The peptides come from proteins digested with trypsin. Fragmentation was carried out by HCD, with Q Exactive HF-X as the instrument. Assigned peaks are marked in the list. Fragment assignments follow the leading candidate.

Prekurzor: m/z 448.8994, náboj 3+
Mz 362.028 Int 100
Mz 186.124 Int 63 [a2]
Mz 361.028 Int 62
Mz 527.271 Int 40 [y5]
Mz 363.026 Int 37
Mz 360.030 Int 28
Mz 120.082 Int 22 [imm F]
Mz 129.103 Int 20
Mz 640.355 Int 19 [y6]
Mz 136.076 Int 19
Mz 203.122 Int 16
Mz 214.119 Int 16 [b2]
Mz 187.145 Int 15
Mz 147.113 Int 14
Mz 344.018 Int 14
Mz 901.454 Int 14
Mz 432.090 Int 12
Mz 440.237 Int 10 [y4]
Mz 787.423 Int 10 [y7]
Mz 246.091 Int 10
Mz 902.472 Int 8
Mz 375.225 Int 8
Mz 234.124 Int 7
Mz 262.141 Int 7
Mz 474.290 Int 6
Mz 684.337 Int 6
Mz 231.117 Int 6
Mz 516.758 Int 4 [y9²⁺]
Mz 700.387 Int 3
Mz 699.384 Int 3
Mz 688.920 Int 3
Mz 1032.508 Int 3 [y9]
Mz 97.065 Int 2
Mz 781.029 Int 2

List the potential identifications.
- NVVMNFLSAHGR, 0.99

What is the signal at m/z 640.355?
Peak m/z 640.355 -> y6: the last 6 residues (LSAHGR), charge 1+.